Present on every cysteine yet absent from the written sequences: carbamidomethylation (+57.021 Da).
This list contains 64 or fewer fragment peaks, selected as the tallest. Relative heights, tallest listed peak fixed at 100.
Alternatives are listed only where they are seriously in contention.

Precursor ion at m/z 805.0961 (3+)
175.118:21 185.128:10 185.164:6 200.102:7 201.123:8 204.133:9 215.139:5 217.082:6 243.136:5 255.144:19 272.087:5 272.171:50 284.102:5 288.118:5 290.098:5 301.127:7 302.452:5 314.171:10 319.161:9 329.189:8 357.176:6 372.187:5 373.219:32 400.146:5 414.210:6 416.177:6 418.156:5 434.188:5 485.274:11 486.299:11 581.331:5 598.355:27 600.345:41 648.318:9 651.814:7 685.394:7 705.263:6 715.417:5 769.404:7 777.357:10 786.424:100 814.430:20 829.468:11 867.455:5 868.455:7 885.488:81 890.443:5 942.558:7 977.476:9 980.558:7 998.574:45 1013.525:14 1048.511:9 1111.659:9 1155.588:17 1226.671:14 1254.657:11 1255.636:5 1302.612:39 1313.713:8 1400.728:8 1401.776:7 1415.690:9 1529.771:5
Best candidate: KNELLSEAQSSDILVWNLTPR - confident
Precursor mass error: +0.7 ppm
Matched intensity: 77%
Bond coverage: 17 of 20
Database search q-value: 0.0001
Measured neutral mass: 2412.266 Da
Peak assignments: 175.118 is y1, 272.171 is y2, 373.219 is y3, 486.299 is y4, 600.345 is y5, 786.424 is y6, 885.488 is y7, 998.574 is y8, 1111.659 is y9, 1226.671 is y10, 1313.713 is y11, 372.187 is b3, 485.274 is b4, 243.136 is b4 2+, 598.355 is b5, 685.394 is b6, 814.430 is b7, 1013.525 is b9, 1302.612 is b12, 651.814 is b12 2+, 1415.690 is b13, 255.144 is y2-NH3, 769.404 is y6-NH3, 980.558 is y8-H2O, 581.331 is b5-NH3, 867.455 is b8-H2O, 200.102 is AQ internal, 201.123 is LS internal, 215.139 is LT internal, 217.082 is SE internal, 272.087 is SSD-H2O internal, 288.118 is SEA internal, 290.098 is SSD internal, 301.127 is WN internal, 357.176 is NEL internal, 414.210 is WNL internal, 416.177 is SEAQ internal, 418.156 is QSSD internal

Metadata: The biological source of the sample is Saccharomyces cerevisiae. Sample details: strain: BY4741; material: anti-HA immunoprecipitate of cell lysate; genotype: rub1 deletion expressing HA-tagged yeast Rub1; treatment: anti-HA immunoprecipitation; medium: YPD; extract: in-gel tryptic digest. The proteins had been digested by trypsin. Instrument: Q Exactive HF (fragmentation by HCD).